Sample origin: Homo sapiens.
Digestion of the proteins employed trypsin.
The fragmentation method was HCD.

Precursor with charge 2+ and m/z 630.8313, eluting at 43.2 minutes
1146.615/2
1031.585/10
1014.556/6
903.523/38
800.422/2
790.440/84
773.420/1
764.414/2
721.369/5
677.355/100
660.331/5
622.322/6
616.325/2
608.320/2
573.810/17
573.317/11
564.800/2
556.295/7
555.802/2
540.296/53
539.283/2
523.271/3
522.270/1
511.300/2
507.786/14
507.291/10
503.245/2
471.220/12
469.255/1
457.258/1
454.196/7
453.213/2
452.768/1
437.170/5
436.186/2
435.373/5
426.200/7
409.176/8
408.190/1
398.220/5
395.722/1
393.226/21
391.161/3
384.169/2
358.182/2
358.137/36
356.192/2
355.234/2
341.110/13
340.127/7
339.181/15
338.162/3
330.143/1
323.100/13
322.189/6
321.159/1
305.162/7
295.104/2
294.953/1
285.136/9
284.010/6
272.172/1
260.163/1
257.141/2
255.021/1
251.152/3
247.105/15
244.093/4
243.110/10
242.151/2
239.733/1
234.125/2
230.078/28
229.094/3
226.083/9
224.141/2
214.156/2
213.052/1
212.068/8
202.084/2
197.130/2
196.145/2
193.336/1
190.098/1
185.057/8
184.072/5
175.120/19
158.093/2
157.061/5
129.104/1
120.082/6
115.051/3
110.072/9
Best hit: NN(+0.98)QLLHFAFR (75%); or N(+0.98)NQLLHFAFR (20%)
Observed mass: 1259.648 Da
Peak labels under the best match: 677.36 y5; 790.44 y6; 540.30 y4; 903.52 y7; 358.14 b3; 230.08 b2; 393.23 y3; 175.12 y1; 573.81 y9++; 339.18 y5++; 507.79 y8-NH3++; 341.11 b3-NH3; 471.22 b4; 1031.59 y8; 110.07 Imm-H; 285.14 int. HF; 212.07 b2-H2O; 340.13 b3-H2O; 305.16 y2-NH3; 454.20 b4-NH3; 322.19 y2; 622.32 precursor-NH3++; 1014.56 y8-NH3; 120.08 Imm-F; 398.22 int. LHF; 721.37 b6; 660.33 y5-NH3; 244.09 int. N(+0.98)Q; 523.27 y4-NH3; 251.15 int. LH; 257.14 int. HF-CO; 158.09 y1-NH3; 214.16 int. QL-CO; 1146.62 y9; 355.23 int. QLL; 453.21 b4-H2O; 242.15 int. QL; 503.25 int. HFAF; 202.08 a2; 773.42 y6-NH3; 395.72 y6++; 330.14 a3; 213.05 b2-NH3; 469.26 int. LHFA